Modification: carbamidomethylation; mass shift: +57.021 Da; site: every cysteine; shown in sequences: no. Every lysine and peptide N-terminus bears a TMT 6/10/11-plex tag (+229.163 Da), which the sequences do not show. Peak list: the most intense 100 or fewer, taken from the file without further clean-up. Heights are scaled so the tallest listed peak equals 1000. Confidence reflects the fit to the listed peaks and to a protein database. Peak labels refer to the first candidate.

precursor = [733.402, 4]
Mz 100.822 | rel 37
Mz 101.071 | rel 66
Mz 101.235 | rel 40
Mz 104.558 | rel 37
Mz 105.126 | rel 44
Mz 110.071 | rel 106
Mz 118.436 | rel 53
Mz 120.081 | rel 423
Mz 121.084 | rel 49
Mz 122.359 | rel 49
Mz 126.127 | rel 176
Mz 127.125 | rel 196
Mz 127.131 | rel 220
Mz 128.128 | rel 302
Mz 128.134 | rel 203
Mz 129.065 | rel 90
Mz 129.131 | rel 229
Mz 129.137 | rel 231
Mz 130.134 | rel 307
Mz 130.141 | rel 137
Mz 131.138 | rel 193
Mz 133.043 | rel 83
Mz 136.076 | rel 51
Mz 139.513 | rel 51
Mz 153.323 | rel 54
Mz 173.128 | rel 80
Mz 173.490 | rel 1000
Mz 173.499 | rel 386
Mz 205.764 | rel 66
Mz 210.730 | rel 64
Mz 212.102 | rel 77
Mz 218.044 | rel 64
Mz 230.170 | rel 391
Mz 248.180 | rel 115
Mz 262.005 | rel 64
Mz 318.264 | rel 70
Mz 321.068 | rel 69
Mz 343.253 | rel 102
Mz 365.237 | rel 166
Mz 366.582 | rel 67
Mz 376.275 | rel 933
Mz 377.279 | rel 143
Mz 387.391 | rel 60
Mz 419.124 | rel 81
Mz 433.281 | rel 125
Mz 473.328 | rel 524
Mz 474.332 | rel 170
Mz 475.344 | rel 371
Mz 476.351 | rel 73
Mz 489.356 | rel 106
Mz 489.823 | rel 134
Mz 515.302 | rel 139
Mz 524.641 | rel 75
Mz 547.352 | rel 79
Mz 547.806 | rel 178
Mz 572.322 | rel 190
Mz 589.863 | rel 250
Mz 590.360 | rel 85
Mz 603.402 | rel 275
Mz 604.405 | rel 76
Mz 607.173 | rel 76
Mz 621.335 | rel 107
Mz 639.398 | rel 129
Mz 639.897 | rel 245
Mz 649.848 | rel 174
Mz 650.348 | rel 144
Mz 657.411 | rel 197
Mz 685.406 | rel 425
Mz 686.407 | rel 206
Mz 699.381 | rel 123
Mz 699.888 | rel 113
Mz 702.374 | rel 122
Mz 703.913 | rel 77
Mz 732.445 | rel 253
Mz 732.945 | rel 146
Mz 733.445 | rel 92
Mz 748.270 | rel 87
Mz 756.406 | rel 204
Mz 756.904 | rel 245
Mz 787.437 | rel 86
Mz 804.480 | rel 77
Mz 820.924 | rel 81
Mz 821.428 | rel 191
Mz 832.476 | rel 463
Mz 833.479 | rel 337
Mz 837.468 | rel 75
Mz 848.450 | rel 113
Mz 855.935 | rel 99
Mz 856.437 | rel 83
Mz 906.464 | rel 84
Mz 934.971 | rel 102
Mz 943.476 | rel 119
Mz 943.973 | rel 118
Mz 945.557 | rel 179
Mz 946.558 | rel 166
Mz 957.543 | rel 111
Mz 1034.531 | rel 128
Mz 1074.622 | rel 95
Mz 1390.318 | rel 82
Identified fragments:
* 376.275 = y1
* 475.344 = y2
* 603.402 = y3
* 787.437 = b5
* 957.543 = b7
* 547.806 = b8++
* 621.335 = b9++
* 649.848 = b10++
* 699.381 = b11++
* 756.406 = b12++
* 820.924 = b13++
* 943.476 = b16++
* 855.935 = b14-NH3++
* 906.464 = b15-NH3++
* 934.971 = b16-NH3++
* 1034.531 = b18-H2O++
* 101.071 = Q immonium
* 110.071 = H immonium
* 120.081 = F immonium
* 230.170 = intact tag
* 126.127 = tag reporter
* 127.125 = tag reporter
* 127.131 = tag reporter
* 128.128 = tag reporter
* 128.134 = tag reporter
* 129.131 = tag reporter
* 129.137 = tag reporter
* 130.134 = tag reporter
* 130.141 = tag reporter
* 131.138 = tag reporter
* 121.084 = F immonium iso1
* 377.279 = y1 iso1
* 476.351 = y2 iso1
* 604.405 = y3 iso1
* 650.348 = b10++ iso1
* 699.888 = b11++ iso1
* 756.904 = b12++ iso1
* 856.437 = b14-NH3++ iso1
* 943.973 = b16++ iso1
Proposed peptides:
1. TVEEVLGHFGVNESTGLSLEQVK - 99%
Theoretical neutral mass: 2929.5802 Da | Intensity explained: 46% | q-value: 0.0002 | Order not shown by the fragments: T1-V5, L6-G7, S14-G16, L17-E20

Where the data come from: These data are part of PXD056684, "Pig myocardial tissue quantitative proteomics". The sample was obtained from Sus scrofa domesticus. Sample details: strain: Large White; material: myocardial tissue. The proteins were cleaved with trypsin. Which instrument and fragmentation? Orbitrap Fusion and HCD.